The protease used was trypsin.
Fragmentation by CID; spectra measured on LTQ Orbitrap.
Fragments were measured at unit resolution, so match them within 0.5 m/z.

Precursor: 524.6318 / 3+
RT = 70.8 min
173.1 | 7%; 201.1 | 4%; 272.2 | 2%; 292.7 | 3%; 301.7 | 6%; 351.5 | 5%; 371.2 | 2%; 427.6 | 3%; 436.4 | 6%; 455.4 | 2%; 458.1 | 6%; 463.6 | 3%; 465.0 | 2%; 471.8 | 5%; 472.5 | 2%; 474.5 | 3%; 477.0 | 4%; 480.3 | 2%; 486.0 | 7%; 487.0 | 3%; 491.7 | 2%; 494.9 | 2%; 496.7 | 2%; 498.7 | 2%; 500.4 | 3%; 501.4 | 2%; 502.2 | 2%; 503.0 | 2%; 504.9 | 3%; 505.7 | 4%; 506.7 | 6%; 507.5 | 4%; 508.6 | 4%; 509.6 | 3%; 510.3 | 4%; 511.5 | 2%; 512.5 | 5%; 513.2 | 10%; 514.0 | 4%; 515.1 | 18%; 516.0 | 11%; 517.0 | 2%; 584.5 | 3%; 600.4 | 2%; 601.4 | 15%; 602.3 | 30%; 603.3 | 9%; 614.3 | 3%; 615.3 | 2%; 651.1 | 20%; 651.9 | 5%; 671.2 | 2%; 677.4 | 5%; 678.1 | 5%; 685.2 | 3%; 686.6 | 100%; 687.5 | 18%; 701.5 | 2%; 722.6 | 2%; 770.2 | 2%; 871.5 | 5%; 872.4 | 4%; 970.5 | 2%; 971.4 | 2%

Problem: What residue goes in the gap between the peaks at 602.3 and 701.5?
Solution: The difference is 99.2, which corresponds to valine (V), residue mass 99.1.

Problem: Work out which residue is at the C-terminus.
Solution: Lysine, symbol K.

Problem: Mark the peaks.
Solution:
a2+: 173.1
b2+: 201.1
b3+: 272.2
b4+: 371.2
y10++: 601.4
y5+: 602.3
y5+ iso1: 603.3
b6+: 614.3
b6+ iso1: 615.3
y11++: 651.1
y12++: 686.6
y6+: 701.5
b8+: 871.5
b9+: 970.5

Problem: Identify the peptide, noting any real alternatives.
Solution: SLAVSRQEVPEKTK
Reliability: almost certain

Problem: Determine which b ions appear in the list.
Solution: b2, b3, b4, b6, b8 and b9.

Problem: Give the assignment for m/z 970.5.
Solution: At m/z 970.5 the ion is b9+, which denotes the first 9 residues (SLAVSRQEV), charge 1+.